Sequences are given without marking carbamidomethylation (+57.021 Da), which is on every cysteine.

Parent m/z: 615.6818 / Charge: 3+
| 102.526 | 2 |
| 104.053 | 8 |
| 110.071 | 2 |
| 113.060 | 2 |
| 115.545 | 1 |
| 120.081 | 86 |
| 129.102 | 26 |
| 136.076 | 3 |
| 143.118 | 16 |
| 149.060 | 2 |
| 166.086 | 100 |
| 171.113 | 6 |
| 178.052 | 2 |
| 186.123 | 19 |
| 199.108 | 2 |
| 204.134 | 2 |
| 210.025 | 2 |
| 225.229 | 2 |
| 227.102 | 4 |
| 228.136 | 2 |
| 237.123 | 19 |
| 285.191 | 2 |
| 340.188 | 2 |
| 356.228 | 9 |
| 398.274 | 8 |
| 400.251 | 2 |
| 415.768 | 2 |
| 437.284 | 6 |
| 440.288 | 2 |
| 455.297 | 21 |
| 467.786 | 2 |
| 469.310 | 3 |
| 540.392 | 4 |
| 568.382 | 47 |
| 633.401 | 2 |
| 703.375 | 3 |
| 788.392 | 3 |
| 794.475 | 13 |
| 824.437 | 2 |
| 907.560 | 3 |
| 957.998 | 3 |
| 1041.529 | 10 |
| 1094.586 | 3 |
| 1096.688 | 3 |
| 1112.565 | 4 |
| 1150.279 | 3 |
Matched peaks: 166.086 (y1) | 237.123 (y2) | 824.437 (y8) | 171.113 (b2) | 228.136 (b3) | 356.228 (b4) | 455.297 (b5) | 568.382 (b6) | 794.475 (b8) | 907.560 (b9) | 437.284 (b5-18) | 143.118 (a2) | 186.123 (internal-GK) | 199.108 (internal-PE-28) | 227.102 (internal-PE) | 285.191 (internal-VGK) | 340.188 (internal-IPE) | 398.274 (internal-GKVI) | 104.053 (immonium M) | 120.081 (immonium F)
Interpretation: AVGKVIPELNGKLTGMAF
Probability correct: 99%
Alternatives: none in contention
Chemical formula: C84H141N21O23S
Backbone bonds with an ion: 10 of 17
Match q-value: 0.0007

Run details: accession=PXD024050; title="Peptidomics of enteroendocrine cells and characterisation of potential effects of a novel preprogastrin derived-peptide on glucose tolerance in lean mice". The sample derives from Mus musculus. Peptides analyzed as is, no protease digest. MS used: Q Exactive.